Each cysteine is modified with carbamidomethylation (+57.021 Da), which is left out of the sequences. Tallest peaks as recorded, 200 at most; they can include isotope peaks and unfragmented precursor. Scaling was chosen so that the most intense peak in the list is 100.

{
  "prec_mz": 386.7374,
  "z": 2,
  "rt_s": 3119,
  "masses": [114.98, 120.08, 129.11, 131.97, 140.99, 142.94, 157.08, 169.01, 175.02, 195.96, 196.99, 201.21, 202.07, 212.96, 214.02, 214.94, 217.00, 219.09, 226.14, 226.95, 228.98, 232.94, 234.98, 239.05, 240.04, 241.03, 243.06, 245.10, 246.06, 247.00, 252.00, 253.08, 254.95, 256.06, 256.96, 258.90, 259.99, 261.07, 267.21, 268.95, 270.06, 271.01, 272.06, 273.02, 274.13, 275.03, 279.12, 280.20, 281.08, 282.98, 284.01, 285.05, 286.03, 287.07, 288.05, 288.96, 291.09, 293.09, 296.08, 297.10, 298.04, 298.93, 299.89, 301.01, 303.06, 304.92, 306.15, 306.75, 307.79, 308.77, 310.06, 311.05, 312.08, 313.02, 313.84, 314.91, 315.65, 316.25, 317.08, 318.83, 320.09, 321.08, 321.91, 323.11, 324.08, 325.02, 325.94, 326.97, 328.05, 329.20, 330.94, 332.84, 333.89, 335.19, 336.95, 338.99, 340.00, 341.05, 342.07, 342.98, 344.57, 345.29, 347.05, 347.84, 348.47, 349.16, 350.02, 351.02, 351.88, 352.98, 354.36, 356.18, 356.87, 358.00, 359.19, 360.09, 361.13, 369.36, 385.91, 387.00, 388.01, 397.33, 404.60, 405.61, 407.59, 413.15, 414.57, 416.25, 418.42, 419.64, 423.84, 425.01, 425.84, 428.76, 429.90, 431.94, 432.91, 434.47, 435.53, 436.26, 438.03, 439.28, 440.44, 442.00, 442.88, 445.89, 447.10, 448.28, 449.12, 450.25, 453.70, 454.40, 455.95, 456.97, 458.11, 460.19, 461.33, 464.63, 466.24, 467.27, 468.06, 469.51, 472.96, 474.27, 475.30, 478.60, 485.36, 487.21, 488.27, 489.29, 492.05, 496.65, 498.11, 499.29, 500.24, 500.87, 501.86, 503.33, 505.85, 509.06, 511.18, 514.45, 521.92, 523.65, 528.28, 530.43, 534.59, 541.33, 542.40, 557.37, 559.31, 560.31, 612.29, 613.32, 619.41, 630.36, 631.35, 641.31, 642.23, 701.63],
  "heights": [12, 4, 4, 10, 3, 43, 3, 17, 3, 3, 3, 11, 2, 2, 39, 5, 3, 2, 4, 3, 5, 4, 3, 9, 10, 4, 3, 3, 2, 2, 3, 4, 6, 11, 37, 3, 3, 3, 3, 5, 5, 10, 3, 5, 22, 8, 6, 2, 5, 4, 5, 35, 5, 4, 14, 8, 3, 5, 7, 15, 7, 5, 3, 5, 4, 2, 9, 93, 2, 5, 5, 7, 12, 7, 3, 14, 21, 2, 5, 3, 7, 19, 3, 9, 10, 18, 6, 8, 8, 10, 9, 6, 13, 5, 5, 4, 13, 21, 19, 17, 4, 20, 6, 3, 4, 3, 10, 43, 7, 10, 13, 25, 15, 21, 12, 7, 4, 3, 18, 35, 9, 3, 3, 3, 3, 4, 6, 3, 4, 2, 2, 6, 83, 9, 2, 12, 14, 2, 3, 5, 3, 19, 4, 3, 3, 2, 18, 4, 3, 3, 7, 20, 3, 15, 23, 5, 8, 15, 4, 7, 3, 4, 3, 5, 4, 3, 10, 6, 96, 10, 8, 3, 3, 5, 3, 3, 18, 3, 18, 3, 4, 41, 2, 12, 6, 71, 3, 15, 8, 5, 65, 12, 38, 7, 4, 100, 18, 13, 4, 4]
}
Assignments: 630.36 (y6) | 488.27 (y4) | 559.31 (y5) | 351.02 (y7(2+)) | 142.94 (b2) | 214.02 (b3) | 285.05 (b4) | 631.35 (y6 M+1) | 288.05 (y2) | 641.31 (b7) | 560.31 (y5 M+1) | 114.98 (a2) | 131.97 (y1) | 489.29 (y4 M+1) | 642.23 (b7 M+1)
Best hit: AAAATVRL
How sure: 99%
Intensity explained: 24%
Protein: Large ribosomal subunit protein eL8 (rpl8, O13672)
Location: 252-259
Taxon: Schizosaccharomyces pombe
Observed mass: 771.460 Da
Termini: one end was not made by the enzyme
Residues the ladder does not order: T5-V6

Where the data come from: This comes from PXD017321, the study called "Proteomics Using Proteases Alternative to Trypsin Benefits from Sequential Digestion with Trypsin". This one is from Schizosaccharomyces pombe OY26. The sample: strain: oy26; material: whole cell lysate; extract: in-gel digest with AspN. Proteolysis was carried out with Asp-N. Acquired on LTQ Orbitrap Elite with CID. Fragments were measured at unit resolution, so match them within 0.5 m/z.